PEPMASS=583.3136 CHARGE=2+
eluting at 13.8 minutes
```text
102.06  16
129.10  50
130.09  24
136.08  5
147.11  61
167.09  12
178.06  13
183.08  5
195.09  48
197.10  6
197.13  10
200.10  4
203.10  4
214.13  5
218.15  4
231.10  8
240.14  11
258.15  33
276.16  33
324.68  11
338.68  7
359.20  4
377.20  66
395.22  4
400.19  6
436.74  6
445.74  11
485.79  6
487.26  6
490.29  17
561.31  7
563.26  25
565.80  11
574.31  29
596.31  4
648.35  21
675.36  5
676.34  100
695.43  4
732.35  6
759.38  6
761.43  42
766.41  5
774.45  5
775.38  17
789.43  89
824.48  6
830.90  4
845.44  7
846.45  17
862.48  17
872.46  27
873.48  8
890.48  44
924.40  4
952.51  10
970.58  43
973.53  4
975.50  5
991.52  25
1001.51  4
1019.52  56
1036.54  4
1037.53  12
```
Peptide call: GRGEYIITEK
Est. probability: 50%
Also possible: GRGEYLITEK - 50%
Peak identities (best match): immonium E 102.06; y1-H2O 129.10; y1-NH3 130.09; immonium Y 136.08; y1 147.11; b2-NH3 197.10; int TE-CO 203.10; b2 214.13; int TE 231.10; y2-H2O 258.15; y2 276.16; b6²⁺ 338.68; y3-H2O 359.20; y3 377.20; b7²⁺ 395.22; b4 400.19; b8-H2O²⁺ 436.74; b8²⁺ 445.74; y4 490.29; b5 563.26; precursor-H2O²⁺ 574.31; a6 648.35; b6 676.34; a7 761.43; b7 789.43; a8 862.48; b8-H2O 872.46; b8 890.48; y8 952.51; a9 991.52; b9-H2O 1001.51; b9 1019.52

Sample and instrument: Species in the dataset: Nitratidesulfovibrio vulgaris str. Hildenborough and Methanococcus maripaludis S2. Conditions of this sample: treatment: monoculture; material: whole cells; medium: CCMA medium, anaerobic, 37 °C; time: stationary phase. Peptides were generated by digestion with trypsin. The instrument in this experiment was Orbitrap Exploris 480; ions were fragmented by HCD.